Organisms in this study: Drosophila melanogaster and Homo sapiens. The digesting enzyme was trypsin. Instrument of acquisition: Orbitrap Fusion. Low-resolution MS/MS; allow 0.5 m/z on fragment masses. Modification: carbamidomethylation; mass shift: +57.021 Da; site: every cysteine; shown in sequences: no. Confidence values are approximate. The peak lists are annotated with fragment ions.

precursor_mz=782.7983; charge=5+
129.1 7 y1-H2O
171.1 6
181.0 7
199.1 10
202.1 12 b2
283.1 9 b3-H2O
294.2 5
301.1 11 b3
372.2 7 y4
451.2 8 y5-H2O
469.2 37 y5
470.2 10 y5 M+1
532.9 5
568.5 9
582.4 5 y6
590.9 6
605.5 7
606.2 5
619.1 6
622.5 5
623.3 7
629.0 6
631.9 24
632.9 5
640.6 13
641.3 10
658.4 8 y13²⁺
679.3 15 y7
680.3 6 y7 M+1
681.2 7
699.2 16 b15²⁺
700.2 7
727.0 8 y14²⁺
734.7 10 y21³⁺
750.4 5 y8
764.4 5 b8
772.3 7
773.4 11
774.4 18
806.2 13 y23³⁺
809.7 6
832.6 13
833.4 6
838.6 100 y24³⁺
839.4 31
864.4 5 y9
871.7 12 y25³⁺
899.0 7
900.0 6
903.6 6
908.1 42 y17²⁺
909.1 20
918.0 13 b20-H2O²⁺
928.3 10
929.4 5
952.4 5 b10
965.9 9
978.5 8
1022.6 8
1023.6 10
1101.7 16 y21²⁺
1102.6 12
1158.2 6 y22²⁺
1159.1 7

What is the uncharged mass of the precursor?
Multiplying (m/z − 1.00728) by 5 gives a neutral mass of 3908.955 Da.

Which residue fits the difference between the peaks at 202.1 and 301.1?
The spacing comes out at 99.0. That corresponds to valine (V), residue mass 99.1.

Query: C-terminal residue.
Lysine (K)

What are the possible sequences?
NSVVGHIGSTSGTTVPTLGSQDPHQHHLNSNAPLPPGAK
Confidence: very strong